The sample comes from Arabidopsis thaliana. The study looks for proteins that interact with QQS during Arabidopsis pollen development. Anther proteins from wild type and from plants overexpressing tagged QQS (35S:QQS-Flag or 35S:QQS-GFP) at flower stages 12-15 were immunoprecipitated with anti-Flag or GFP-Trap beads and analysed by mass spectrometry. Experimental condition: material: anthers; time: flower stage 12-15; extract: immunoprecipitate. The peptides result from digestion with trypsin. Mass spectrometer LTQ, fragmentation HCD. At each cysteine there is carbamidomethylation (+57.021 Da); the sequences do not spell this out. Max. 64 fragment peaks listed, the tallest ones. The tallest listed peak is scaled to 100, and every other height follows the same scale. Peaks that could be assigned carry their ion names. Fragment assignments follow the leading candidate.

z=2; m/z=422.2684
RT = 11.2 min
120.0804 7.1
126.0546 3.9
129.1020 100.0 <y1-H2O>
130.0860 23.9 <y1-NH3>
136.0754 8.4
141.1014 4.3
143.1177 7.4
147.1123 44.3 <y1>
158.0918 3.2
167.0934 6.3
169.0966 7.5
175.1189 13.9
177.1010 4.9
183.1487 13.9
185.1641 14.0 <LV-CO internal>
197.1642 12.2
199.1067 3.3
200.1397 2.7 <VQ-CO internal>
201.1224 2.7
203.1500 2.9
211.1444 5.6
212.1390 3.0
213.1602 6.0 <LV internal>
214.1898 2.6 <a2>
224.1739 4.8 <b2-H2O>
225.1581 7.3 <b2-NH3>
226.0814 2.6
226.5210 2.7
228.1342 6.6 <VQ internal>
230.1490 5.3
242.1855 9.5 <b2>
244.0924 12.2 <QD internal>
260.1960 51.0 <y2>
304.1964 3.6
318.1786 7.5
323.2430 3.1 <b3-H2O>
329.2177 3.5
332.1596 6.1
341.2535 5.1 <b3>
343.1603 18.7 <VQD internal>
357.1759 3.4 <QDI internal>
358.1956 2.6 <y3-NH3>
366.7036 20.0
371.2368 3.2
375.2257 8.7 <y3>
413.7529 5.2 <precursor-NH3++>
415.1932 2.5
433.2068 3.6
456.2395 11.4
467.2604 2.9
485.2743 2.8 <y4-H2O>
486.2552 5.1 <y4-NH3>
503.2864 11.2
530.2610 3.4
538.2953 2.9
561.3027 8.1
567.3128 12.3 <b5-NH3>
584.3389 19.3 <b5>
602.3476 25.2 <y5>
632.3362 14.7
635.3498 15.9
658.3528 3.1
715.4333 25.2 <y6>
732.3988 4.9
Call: KLVQDIK, almost certain, 99%
Mods: none
Chemical formula: C38H70N10O11
Calculated mass: 842.5226 Da
Precursor error: -0.4 ppm
Bonds covered: 6 of 6
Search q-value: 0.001
Observed mass: 842.522 Da